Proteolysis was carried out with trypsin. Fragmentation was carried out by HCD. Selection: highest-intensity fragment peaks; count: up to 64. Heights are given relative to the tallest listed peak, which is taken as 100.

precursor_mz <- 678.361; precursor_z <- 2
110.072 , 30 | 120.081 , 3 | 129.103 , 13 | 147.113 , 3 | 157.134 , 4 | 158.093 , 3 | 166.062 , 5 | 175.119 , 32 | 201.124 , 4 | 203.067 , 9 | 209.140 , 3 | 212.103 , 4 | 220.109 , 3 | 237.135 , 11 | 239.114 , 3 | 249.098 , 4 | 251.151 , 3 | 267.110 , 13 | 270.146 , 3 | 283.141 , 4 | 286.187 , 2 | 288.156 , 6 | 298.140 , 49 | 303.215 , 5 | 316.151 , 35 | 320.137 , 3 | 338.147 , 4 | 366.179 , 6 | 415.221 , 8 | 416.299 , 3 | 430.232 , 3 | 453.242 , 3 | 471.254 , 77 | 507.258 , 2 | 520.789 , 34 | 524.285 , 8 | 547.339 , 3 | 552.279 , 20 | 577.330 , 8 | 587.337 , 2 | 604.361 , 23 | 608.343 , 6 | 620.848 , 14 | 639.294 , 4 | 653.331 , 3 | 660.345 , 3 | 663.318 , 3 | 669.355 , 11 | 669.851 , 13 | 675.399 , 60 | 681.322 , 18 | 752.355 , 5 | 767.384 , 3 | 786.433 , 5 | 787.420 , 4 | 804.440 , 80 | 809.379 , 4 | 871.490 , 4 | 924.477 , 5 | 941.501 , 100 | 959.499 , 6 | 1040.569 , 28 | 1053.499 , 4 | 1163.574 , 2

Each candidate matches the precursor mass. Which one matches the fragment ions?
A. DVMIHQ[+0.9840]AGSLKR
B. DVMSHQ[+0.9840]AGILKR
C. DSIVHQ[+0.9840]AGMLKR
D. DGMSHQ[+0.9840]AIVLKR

It is C, DSIVHQ[+0.9840]AGMLKR. A count of matched b and y ions gives 5 for A, 5 for B, 21 for C and 5 for D.

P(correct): 99%
Interpreted peaks:
immonium H 110.072
y1-17 158.093
y1 175.119
int SI 201.124
b2 203.067
int VH-28 209.140
int VH 237.135
int HQ[+0.9840]-28 239.114
int HQ[+0.9840] 267.110
y2-17 286.187
a3 288.156
b3-18 298.140
y2 303.215
b3 316.151
int HQ[+0.9840]A 338.147
int VHQ[+0.9840] 366.179
b4 415.221
y3 416.299
y8^2+ 471.254
y9^2+ 520.789
a5 524.285
y4 547.339
b5 552.279
y10^2+ 577.330
y5-17 587.337
y5 604.361
y11^2+ 620.848
a6 653.331
precursor-18^2+ 669.355
precursor-17^2+ 669.851
y6 675.399
b6 681.322
b7 752.355
y7-17 787.420
y7 804.440
b8 809.379
y8-17 924.477
y8 941.501
y9 1040.569
b10 1053.499